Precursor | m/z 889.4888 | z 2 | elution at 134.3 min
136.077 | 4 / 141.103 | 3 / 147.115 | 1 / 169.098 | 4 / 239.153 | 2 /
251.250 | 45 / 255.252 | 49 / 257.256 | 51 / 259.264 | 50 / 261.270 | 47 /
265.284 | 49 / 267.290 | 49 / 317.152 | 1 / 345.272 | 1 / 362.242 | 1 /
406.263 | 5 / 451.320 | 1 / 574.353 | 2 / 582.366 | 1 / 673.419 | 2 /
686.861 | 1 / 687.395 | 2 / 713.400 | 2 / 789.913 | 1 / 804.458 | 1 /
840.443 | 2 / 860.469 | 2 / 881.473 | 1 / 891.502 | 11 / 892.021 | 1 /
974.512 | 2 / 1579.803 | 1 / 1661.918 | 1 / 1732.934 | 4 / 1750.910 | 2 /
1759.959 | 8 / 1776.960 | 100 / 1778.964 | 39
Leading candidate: (+304.21)-TPAVMNFMMK(+304.21)
Conf.: 90%
Molecular formula: C67[13C]14H134N14[15N]4O19S3
Calculated monoisotopic mass: 1776.9586 Da
Matched intensity: 3%
Cleavages seen: 8 of 9
From protein: Growth hormone-inducible transmembrane protein (Ghitm, G3HLR4)
Species: Cricetulus griseus
Measured neutral mass: 1776.963 Da
Stretches of unproven order: P2-A3
Peak annotations:
406.263	b1
451.320	y1
574.353	b3
582.366	y2
673.419	b4
686.861	y9(2+)
713.400	y3
804.458	b5
860.469	y4
974.512	y5

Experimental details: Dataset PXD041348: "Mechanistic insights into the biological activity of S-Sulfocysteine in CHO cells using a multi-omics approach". Organism(s): Cricetulus griseus. Conditions of this sample: run type: fraction series; strain: CHO-K1 GS; material: cells; extract: tryptic peptides, high pH reversed-phase fraction; fraction: fraction 4. Enzyme: trypsin. MS used: timsTOF Pro.